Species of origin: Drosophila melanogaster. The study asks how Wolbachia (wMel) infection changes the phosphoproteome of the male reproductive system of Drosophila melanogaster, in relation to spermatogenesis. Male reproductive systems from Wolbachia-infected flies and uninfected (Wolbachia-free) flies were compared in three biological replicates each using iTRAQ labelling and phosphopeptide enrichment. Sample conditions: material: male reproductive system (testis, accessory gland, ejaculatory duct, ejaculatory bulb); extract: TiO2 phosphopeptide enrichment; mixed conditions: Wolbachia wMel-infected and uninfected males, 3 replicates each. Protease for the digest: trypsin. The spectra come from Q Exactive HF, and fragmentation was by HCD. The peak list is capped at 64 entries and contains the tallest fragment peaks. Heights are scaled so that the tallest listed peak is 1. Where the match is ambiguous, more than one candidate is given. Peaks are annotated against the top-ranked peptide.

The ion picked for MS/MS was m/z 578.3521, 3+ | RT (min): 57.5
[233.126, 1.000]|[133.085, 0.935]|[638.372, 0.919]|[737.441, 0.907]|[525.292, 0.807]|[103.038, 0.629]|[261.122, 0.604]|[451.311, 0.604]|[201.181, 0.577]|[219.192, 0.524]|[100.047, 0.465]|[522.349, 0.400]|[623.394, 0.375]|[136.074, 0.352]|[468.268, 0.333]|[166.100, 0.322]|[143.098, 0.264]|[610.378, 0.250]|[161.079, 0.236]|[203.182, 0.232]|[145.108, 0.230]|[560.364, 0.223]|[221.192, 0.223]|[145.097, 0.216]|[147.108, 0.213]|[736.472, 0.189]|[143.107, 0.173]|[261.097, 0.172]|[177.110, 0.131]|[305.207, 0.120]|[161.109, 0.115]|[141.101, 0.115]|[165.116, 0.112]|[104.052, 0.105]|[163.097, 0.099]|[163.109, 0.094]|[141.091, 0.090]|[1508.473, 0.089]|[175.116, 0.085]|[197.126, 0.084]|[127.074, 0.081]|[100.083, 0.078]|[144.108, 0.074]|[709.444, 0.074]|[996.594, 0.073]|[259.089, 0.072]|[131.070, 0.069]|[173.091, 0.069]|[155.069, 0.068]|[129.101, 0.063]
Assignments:
451.311	y1
522.349	y2
623.394	y3
736.472	y4
996.594	y6
468.268	b1
525.292	b2
638.372	b3
737.441	b4
610.378	a3
709.444	a4
136.074	Imm-Y
305.207	tag ion
First choice: (itraq8)-YGLVPYLTAK(itraq8)
Assignment confidence: 99%
Mods: an iTRAQ 8-plex tag on the N-terminus and an iTRAQ 8-plex tag on K10
Elemental formula: C69[13C]14H133N17[15N]2O20
Theoretical neutral mass: 1732.0385 Da
Intensity explained: 38%
Protein: Cytosol aminopeptidase (S-Lap4, Q95R35)
Position in protein: 491-500
Observed mass: 1732.034 Da
Order taken from the database: P5-Y6